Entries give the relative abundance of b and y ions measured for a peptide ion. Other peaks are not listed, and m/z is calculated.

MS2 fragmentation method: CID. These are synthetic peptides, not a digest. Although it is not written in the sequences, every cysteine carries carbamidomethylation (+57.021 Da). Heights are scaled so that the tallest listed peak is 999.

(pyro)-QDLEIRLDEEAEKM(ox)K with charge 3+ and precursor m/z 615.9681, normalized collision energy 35
- 211.6252	120 (y3(2+))
- 227.0663	40 (b2)
- 276.1465	60 (y4(2+))
- 294.1482	230 (y2)
- 311.6651	320 (y5(2+))
- 340.1503	400 (b3)
- 369.6927	70 (b6(2+))
- 376.1864	180 (y6(2+))
- 422.2432	270 (y3)
- 426.2347	20 (b7(2+))
- 440.7077	579 (y7(2+))
- 469.1929	549 (b4)
- 483.7482	30 (b8(2+))
- 498.2211	190 (y8(2+))
- 548.2695	50 (b9(2+))
- 551.2858	280 (y4)
- 554.7632	110 (y9(2+))
- 582.2770	170 (b5)
- 612.7908	20 (b10(2+))
- 622.3229	120 (y5)
- 632.8137	619 (y10(2+))
- 648.3093	170 (b11(2+))
- 689.3558	999 (y11(2+))
- 712.8306	60 (b12(2+))
- 738.3781	250 (b6)
- 751.3655	260 (y6)
- 753.8771	440 (y12(2+))
- 776.8781	50 (b13(2+))
- 810.4191	140 (y13(2+))
- 850.3958	180 (b14(2+))
- 851.4622	160 (b7)
- 867.9326	30 (y14(2+))
- 880.4081	170 (y7)
- 966.4891	759 (b8)
- 995.4350	80 (y8)
- 1095.5317	410 (b9)
- 1108.5190	30 (y9)
- 1224.5742	280 (b10)
- 1295.6113	80 (b11)
- 1424.6539	80 (b12)
- 1552.7489	30 (b13)

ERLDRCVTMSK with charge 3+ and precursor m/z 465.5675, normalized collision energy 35
- 147.1128	90 (y1)
- 234.1448	120 (y2)
- 286.1510	20 (b2)
- 335.6852	80 (b5(2+))
- 365.1853	30 (y3)
- 399.2350	10 (b3)
- 415.7005	60 (b6(2+))
- 441.2202	390 (y7(2+))
- 498.7337	60 (y8(2+))
- 514.2620	250 (b4)
- 515.7585	200 (b8(2+))
- 555.2758	110 (y9(2+))
- 565.3014	40 (y5)
- 581.2788	490 (b9(2+))
- 624.7948	999 (b10(2+))
- 633.3263	549 (y10(2+))
- 725.3320	50 (y6)

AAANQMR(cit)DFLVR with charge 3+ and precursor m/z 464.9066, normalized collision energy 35
- 143.0815	30 (b2)
- 214.1186	10 (b3)
- 274.1874	10 (y2)
- 387.2714	40 (y3)
- 403.7296	20 (y6(2+))
- 456.2201	50 (b5)
- 533.2791	40 (y8(2+))
- 534.3398	10 (y4)
- 560.2662	10 (b10(2+))
- 590.3006	170 (y9(2+))
- 625.8192	999 (y10(2+))
- 649.3668	10 (y5)
- 661.3377	100 (y11(2+))

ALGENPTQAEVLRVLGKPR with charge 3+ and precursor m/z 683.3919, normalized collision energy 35
- 242.1499	10 (b3)
- 371.1925	30 (b4)
- 457.2881	40 (y4)
- 469.8165	20 (y8(2+))
- 485.2354	50 (b5)
- 519.3508	40 (y9(2+))
- 570.3722	20 (y5)
- 583.8720	40 (y10(2+))
- 619.3906	80 (y11(2+))
- 669.4406	140 (y6)
- 733.9437	60 (y13(2+))
- 739.9017	10 (b14(2+))
- 782.4701	639 (y14(2+))
- 796.4437	10 (b15(2+))
- 839.4916	400 (y15(2+))
- 889.0020	10 (b17(2+))
- 904.0129	90 (y16(2+))
- 932.5236	999 (y17(2+))
- 1011.4742	10 (b10)

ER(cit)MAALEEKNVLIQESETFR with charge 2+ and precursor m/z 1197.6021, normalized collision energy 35
- 423.2350	80 (y3)
- 552.2776	50 (y4)
- 560.2497	10 (b5)
- 639.3097	270 (y5)
- 673.3338	10 (b6)
- 732.3963	20 (y12(2+))
- 768.3522	180 (y6)
- 796.9175	10 (y13(2+))
- 802.3763	20 (b7)
- 861.4388	30 (y14(2+))
- 878.4509	90 (b15(2+))
- 896.4108	699 (y7)
- 917.9809	20 (y15(2+))
- 931.4189	30 (b8)
- 953.4995	120 (y16(2+))
- 989.0180	90 (y17(2+))
- 1009.4949	430 (y8)
- 1054.5382	999 (y18(2+))
- 1059.5139	30 (b9)
- 1122.5790	659 (y9)
- 1133.0808	100 (y19(2+))
- 1173.5569	30 (b10)
- 1221.6473	200 (y10)
- 1272.6252	80 (b11)
- 1335.6903	699 (y11)
- 1385.7094	40 (b12)
- 1463.7853	360 (y12)
- 1498.7933	80 (b13)
- 1592.8279	360 (y13)
- 1626.8519	10 (b14)
- 1721.8705	250 (y14)
- 1755.8945	30 (b15)
- 1834.9545	140 (y15)
- 1905.9916	40 (y16)
- 1971.9692	10 (b17)
- 1977.0287	30 (y17)

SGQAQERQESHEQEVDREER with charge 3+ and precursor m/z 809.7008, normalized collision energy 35
- 273.1194	20 (b3)
- 295.1562	90 (y4(2+))
- 304.1616	260 (y2)
- 344.1565	20 (b4)
- 379.1830	20 (b7(2+))
- 402.2039	50 (y6(2+))
- 433.2041	80 (y3)
- 472.2150	10 (b5)
- 530.7545	150 (y8(2+))
- 589.3052	160 (y4)
- 595.2758	30 (y9(2+))
- 601.2576	40 (b6)
- 619.7791	40 (b11(2+))
- 663.8053	40 (y10(2+))
- 684.3004	90 (b12(2+))
- 707.3213	220 (y11(2+))
- 748.3297	60 (b13(2+))
- 757.3588	90 (b7)
- 771.8426	30 (y12(2+))
- 803.4006	100 (y6)
- 812.8510	10 (b14(2+))
- 835.8719	40 (y13(2+))
- 862.3851	60 (b15(2+))
- 885.4173	30 (b8)
- 913.9224	70 (y14(2+))
- 919.8986	310 (b16(2+))
- 978.4437	20 (y15(2+))
- 997.9492	50 (b17(2+))
- 1014.4599	160 (b9)
- 1042.4730	20 (y16(2+))
- 1060.5018	20 (y8)
- 1062.4705	999 (b18(2+))
- 1101.4919	50 (b10)
- 1126.9918	270 (b19(2+))
- 1189.5443	10 (y9)
- 1238.5509	50 (b11)
- 1367.5935	100 (b12)
- 1624.6946	10 (b14)
- 1838.7899	80 (b16)

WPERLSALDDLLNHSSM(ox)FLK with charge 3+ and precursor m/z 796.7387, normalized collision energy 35
- 260.1969	10 (y2)
- 285.1452	20 (b4(2+))
- 407.2653	50 (y3)
- 413.1819	10 (b3)
- 420.7218	20 (b7(2+))
- 433.2155	60 (y7(2+))
- 490.2369	140 (y8(2+))
- 534.7773	20 (b9(2+))
- 546.7789	60 (y9(2+))
- 554.3007	20 (y4)
- 569.2831	60 (b4)
- 592.2908	120 (b10(2+))
- 603.3210	290 (y10(2+))
- 641.3327	80 (y5)
- 648.8328	70 (b11(2+))
- 660.8345	420 (y11(2+))
- 682.3671	80 (b5)
- 705.3748	180 (b12(2+))
- 718.3480	70 (y12(2+))
- 728.3647	310 (y6)
- 762.3963	70 (b13(2+))
- 769.3992	999 (b6)
- 774.8900	110 (y13(2+))
- 810.4085	40 (y14(2+))
- 830.9257	130 (b14(2+))
- 840.4363	40 (b7)
- 853.9246	30 (y15(2+))
- 865.4236	240 (y7)
- 874.4418	140 (b15(2+))
- 910.4666	80 (y16(2+))
- 917.9578	110 (b16(2+))
- 953.5203	90 (b8)
- 979.4666	320 (y8)
- 991.4755	250 (b17(2+))
- 1053.0385	30 (y18(2+))
- 1065.0096	420 (b18(2+))
- 1068.5472	290 (b9)
- 1092.5507	90 (y9)
- 1101.5648	30 (y19(2+))
- 1121.5516	490 (b19(2+))
- 1183.5742	320 (b10)
- 1205.6348	20 (y10)
- 1296.6583	120 (b11)
- 1320.6616	10 (y11)
- 1409.7423	90 (b12)
- 1523.7853	50 (b13)

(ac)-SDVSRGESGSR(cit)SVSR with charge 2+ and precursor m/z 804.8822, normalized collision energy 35
- 262.1510	10 (y2)
- 344.1452	10 (b3)
- 361.2194	20 (y3)
- 375.1987	20 (y7(2+))
- 430.6909	10 (b8(2+))
- 431.1772	30 (b4)
- 448.2514	210 (y4)
- 581.2602	20 (b11(2+))
- 587.2784	90 (b5)
- 589.7972	10 (y11(2+))
- 605.3365	30 (y5)
- 624.7762	30 (b12(2+))
- 633.3133	50 (y12(2+))
- 644.2998	20 (b6)
- 674.3104	290 (b13(2+))
- 682.8475	999 (y13(2+))
- 692.3686	40 (y6)
- 717.8264	40 (b14(2+))
- 740.3610	50 (y14(2+))
- 749.3900	40 (y7)
- 773.3424	509 (b7)
- 836.4221	110 (y8)
- 860.3745	10 (b8)
- 917.3959	30 (b9)
- 965.4647	20 (y9)
- 1004.4279	50 (b10)
- 1022.4861	90 (y10)
- 1161.5131	80 (b11)
- 1248.5450	20 (b12)
- 1347.6135	30 (b13)
- 1364.6876	20 (y13)
- 1434.6455	50 (b14)

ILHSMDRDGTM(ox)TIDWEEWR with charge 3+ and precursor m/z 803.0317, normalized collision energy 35
- 349.1705	29 (b6(2+))
- 361.1983	323 (y2)
- 364.2343	206 (b3)
- 427.2211	29 (b7(2+))
- 451.2664	29 (b4)
- 484.7346	59 (b8(2+))
- 490.2408	176 (y3)
- 563.7691	59 (b10(2+))
- 567.7643	29 (y8(2+))
- 582.3068	59 (b5)
- 619.2834	206 (y4)
- 637.2868	88 (b11(2+))
- 641.2820	88 (y9(2+))
- 687.8107	382 (b12(2+))
- 697.3338	88 (b6)
- 720.3167	29 (y11(2+))
- 744.3527	500 (b13(2+))
- 855.8807	147 (y13(2+))
- 894.9058	147 (b15(2+))
- 913.3941	88 (y14(2+))
- 920.3897	881 (y6)
- 959.4271	147 (b16(2+))
- 968.4619	59 (b8)
- 978.9144	235 (y15(2+))
- 1022.4304	999 (y16(2+))
- 1023.9484	558 (b17(2+))
- 1025.4833	88 (b9)
- 1033.4738	147 (y7)
- 1090.9598	676 (y17(2+))
- 1116.9880	88 (b18(2+))
- 1126.5310	88 (b10)
- 1134.5215	176 (y8)

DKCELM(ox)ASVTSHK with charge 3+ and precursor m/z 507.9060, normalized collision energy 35
- 147.1128	20 (y1)
- 186.1055	10 (y3(2+))
- 236.6293	30 (y4(2+))
- 244.1292	120 (b2)
- 267.1049	10 (b4(2+))
- 284.1717	60 (y2)
- 286.1635	40 (y5(2+))
- 323.6469	50 (b5(2+))
- 329.6796	110 (y6(2+))
- 365.1981	440 (y7(2+))
- 371.2037	120 (y3)
- 397.1646	360 (b6(2+))
- 404.1598	80 (b3)
- 432.6831	200 (b7(2+))
- 438.7158	350 (y8(2+))
- 472.2514	999 (y4)
- 476.1992	290 (b8(2+))
- 525.7333	50 (b9(2+))
- 533.2025	100 (b4)
- 559.7792	110 (y10(2+))
- 571.3198	579 (y5)
- 576.2572	60 (b10(2+))
- 619.7732	20 (b11(2+))
- 639.7945	679 (y11(2+))
- 646.2865	240 (b5)
- 658.3519	470 (y6)
- 688.3027	130 (b12(2+))
- 703.8420	40 (y12(2+))
- 729.3890	569 (y7)
- 793.3219	100 (b6)
- 864.3590	110 (b7)
- 876.4244	60 (y8)
- 951.3911	60 (b8)
- 989.5084	10 (y9)
- 1238.5392	10 (b11)

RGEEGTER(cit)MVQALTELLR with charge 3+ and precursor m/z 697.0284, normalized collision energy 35
- 288.2030	70 (y2)
- 316.1923	20 (y5(2+))
- 372.7343	10 (y6(2+))
- 401.2871	120 (y3)
- 472.2150	50 (b4)
- 521.8164	40 (y9(2+))
- 524.2299	40 (b9(2+))
- 529.2365	10 (b5)
- 530.3297	330 (y4)
- 573.7640	160 (b10(2+))
- 630.2842	190 (b6)
- 631.3774	999 (y5)
- 637.7933	90 (b11(2+))
- 665.8792	519 (y11(2+))
- 673.3119	210 (b12(2+))
- 729.8539	300 (b13(2+))
- 744.4614	400 (y6)
- 759.3268	30 (b7)
- 780.3777	110 (b14(2+))
- 780.9243	140 (y13(2+))
- 809.4351	579 (y14(2+))
- 815.4985	480 (y7)
- 844.8990	50 (b15(2+))
- 873.9564	390 (y15(2+))
- 901.4411	100 (b16(2+))
- 938.4777	130 (y16(2+))
- 943.5571	579 (y8)
- 957.9831	100 (b17(2+))
- 966.9884	180 (y17(2+))
- 1042.6255	40 (y9)
- 1047.4524	20 (b9)
- 1146.5208	30 (b10)
- 1173.6660	10 (y10)

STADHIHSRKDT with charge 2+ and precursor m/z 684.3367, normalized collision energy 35
- 363.1874	90 (y3)
- 372.1934	50 (y6(2+))
- 375.1510	40 (b4)
- 381.6801	20 (b7(2+))
- 425.1961	20 (b8(2+))
- 428.7354	460 (y7(2+))
- 497.2649	559 (y8(2+))
- 503.2467	60 (b9(2+))
- 512.2100	120 (b5)
- 519.2885	30 (y4)
- 554.7783	170 (y9(2+))
- 567.2941	460 (b10(2+))
- 590.2969	100 (y10(2+))
- 606.3206	200 (y5)
- 625.2940	999 (b6)
- 640.8207	260 (y11(2+))
- 743.3795	410 (y6)
- 762.3529	160 (b7)
- 849.3849	60 (b8)
- 856.4636	150 (y7)
- 993.5225	120 (y8)
- 1005.4861	20 (b9)
- 1133.5811	40 (b10)
- 1179.5865	20 (y10)
- 1280.6342	30 (y11)